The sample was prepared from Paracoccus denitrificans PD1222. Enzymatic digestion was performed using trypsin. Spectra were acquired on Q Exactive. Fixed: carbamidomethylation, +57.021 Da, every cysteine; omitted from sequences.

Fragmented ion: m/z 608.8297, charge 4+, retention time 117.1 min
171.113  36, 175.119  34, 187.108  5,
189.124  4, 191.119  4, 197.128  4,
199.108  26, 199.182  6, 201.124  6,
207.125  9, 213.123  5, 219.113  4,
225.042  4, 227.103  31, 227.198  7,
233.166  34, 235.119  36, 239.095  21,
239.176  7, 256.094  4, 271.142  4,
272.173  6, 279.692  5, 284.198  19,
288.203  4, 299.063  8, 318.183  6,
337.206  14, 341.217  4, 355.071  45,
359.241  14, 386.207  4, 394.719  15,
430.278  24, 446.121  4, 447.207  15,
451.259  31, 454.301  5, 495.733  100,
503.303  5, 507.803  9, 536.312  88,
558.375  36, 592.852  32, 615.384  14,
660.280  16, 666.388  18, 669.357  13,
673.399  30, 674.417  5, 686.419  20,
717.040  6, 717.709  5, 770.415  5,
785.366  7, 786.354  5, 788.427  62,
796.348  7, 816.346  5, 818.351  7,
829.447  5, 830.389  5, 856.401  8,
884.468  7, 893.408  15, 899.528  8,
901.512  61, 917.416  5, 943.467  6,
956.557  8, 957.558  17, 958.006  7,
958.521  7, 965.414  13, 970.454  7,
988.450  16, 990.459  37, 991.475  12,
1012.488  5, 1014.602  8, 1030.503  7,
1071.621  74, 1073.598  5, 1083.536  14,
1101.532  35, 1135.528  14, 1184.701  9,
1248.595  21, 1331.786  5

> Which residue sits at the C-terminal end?
R, arginine.

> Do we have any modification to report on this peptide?
The answer is no.

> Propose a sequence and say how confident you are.
LGLPHFYDSAFIGLLDDKAALR (prob. 99%)

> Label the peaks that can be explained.
  171.11 b2
  175.12 y1
  191.12 int AF-CO
  207.13 y4-NH3++
  219.11 int AF
  235.12 int PH
  279.69 y5++
  284.20 b3
  288.20 y2
  318.18 int FIG
  337.21 y6++
  359.24 y3
  386.21 y7-NH3++
  394.72 y7++
  430.28 y4
  451.26 y8++
  507.80 y9++
  536.31 y10++
  558.38 y5
  592.85 y11++
  660.28 int PHFYD
  666.39 y12++
  673.40 y6
  717.04 y19+++
  770.42 y7-H2O
  788.43 y7
  884.47 y16++
  901.51 y8
  943.47 b8
  958.01 y17++
  1012.49 b9-H2O
  1014.60 y9
  1030.50 b9
  1071.62 y10
  1083.54 b10-H2O
  1101.53 b10
  1184.70 y11
  1248.60 b11
  1331.79 y12

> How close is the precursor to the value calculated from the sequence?
With a calculated m/z of 608.8298, the error comes to -0.1 ppm.

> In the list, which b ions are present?
b2, b3, b8, b9, b10 and b11.